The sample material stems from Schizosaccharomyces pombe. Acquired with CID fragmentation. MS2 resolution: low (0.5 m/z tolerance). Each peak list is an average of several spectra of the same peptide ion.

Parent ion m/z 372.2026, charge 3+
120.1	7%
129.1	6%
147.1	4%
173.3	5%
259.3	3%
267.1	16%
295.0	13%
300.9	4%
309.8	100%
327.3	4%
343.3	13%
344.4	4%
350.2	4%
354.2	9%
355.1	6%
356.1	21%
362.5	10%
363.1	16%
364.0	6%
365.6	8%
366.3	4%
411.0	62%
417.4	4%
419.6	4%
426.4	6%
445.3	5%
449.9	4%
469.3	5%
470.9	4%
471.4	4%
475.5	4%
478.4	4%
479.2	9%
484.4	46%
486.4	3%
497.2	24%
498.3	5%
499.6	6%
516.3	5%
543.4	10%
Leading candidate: FFSDFKPVK, very strong
Mods: none; Theoretical neutral mass: 1113.5859 Da; Bond coverage: 6 of 8
Fragment matches: 147.1 -> y1, 343.3 -> y3, 471.4 -> y4, 309.8 -> y5^2, 411.0 -> y7^2, 484.4 -> y8^2, 295.0 -> b2, 497.2 -> b4, 479.2 -> b4-H2O, 267.1 -> a2, 354.2 -> a3, 498.3 -> b4 13C